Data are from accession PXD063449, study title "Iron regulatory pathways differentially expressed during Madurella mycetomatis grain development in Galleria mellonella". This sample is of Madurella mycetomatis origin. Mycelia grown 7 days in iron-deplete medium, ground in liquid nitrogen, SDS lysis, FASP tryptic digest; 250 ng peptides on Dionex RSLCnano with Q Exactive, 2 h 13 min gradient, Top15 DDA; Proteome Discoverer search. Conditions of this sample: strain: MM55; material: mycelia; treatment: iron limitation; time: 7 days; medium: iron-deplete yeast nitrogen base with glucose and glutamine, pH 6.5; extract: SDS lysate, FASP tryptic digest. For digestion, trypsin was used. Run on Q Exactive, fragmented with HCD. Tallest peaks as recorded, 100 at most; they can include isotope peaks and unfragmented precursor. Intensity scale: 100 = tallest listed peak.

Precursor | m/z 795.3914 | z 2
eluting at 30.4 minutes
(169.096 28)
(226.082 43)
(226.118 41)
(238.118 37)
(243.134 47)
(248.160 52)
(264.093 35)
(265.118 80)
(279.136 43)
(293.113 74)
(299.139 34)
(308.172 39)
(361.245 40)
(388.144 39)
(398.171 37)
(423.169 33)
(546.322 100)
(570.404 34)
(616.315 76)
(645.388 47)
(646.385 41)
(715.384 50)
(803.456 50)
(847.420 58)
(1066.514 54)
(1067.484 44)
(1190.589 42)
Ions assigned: 248.160 y2 | 361.245 y3 | 388.144 b4 | 546.322 y5 | 645.388 y6 | 803.456 y8
What it could be: {"DTNGAAEQSAVGQLTK": 0.90}
Mods: none; Calculated mass: 1588.7693 Da; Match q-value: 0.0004; From protein: Homoserine O-acetyltransferase (MMYC01_209222, A0A175VSP5); Residues: 465-480; Taxon: Madurella mycetomatis; Stretches of unproven order: D1-G4, A5-Q8, S9-A10, G12-Q13, T15-K16